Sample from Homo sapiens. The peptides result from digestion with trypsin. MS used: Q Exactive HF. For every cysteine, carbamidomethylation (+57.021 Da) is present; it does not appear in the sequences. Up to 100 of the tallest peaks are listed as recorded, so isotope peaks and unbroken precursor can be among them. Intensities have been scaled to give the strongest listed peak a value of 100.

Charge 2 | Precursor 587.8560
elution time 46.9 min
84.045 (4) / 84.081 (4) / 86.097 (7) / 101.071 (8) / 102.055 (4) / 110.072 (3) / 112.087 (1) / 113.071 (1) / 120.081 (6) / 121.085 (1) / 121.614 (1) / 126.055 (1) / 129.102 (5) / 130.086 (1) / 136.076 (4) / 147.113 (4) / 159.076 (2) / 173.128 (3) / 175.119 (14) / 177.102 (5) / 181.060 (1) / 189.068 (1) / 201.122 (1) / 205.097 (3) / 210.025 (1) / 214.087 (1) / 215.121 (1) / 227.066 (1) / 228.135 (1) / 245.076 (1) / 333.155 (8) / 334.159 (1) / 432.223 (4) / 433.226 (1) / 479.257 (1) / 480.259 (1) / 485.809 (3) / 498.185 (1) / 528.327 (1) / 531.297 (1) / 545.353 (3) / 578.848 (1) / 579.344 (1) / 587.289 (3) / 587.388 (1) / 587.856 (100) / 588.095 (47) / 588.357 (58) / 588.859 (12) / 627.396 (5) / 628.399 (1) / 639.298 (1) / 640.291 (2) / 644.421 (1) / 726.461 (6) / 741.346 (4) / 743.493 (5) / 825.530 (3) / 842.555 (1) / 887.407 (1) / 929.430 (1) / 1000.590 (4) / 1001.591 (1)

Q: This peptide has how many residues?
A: 10 amino acid residues.

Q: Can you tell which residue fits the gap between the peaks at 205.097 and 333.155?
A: It works out to 128.058, which fits glutamine (Q) (residue mass 128.059).

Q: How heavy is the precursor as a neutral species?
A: 1173.697 Da, which is the difference m/z − 1.00728 multiplied by 2.

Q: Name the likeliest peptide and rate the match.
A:
#1 GFQVVVTLRR [0.99]

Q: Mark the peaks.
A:
| m/z | ion |
|---|---|
| 84.045 | immonium Q-17 |
| 86.097 | immonium L/I |
| 101.071 | immonium Q |
| 112.087 | immonium R-17 |
| 120.081 | immonium F |
| 121.085 | immonium F+i |
| 173.128 | int. VT-28 |
| 175.119 | y1 |
| 177.102 | a2 |
| 201.122 | int. VT |
| 205.097 | b2 |
| 228.135 | int. QV |
| 333.155 | b3 |
| 334.159 | b3+i |
| 432.223 | b4 |
| 433.226 | b4+i |
| 485.809 | y8(2+) |
| 528.327 | y4-17 |
| 531.297 | b5 |
| 545.353 | y4 |
| 578.848 | precursor-18(2+) |
| 579.344 | precursor-17(2+) |
| 587.856 | precursor(2+) |
| 588.357 | precursor(2+)+i |
| 588.859 | precursor(2+)+2i |
| 627.396 | y5-17 |
| 628.399 | y5-17+i |
| 644.421 | y5 |
| 726.461 | y6-17 |
| 743.493 | y6 |
| 825.530 | y7-17 |
| 842.555 | y7 |
| 1000.590 | b9 |
| 1001.591 | b9+i |

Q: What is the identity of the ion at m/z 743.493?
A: m/z 743.493: y6, the last 6 residues (VVTLRR), charge 1+.

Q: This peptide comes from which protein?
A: Complement C1s subcomponent (C1S, P09871), residues 211 to 220.